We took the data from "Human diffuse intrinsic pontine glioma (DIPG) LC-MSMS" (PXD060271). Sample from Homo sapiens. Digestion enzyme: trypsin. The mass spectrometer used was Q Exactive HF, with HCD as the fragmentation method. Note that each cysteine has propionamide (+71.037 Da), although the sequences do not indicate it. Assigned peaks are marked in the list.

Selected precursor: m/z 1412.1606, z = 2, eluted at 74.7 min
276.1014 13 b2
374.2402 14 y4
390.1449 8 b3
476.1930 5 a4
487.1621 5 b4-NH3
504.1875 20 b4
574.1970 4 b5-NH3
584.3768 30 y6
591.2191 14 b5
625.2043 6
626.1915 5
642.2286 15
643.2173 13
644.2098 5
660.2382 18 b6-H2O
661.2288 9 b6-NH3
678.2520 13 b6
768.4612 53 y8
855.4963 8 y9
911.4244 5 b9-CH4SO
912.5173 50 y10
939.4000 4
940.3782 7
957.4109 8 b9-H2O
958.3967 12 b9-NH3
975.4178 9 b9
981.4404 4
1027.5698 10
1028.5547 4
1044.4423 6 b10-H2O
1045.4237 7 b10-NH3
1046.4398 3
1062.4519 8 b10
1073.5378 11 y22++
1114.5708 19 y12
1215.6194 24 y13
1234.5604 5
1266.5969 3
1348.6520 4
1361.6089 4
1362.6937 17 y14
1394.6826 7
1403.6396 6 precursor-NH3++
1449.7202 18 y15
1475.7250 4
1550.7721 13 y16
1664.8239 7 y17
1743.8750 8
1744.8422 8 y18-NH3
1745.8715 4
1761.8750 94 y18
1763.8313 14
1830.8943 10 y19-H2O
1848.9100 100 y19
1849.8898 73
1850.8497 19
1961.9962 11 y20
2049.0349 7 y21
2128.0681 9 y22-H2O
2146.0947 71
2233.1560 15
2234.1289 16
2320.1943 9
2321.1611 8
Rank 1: M[Oxidation]QNNSSPSISPNTSFTSDGSPSPLGGIK
ID confidence: near certain, 99%
Not ruled out: none in contention
Modifications: oxidation on M1
Chemical formula: C117H187N33O46S
Calculated mass: 2822.3029 Da
Precursor error: +1.3 ppm
Bond coverage: 20 of 27
Species: Homo sapiens
Measured neutral mass: 2822.307 Da
Order not shown by the fragments: M1-Q2, S17-D18, P21-S22, P23-L24, G25-K28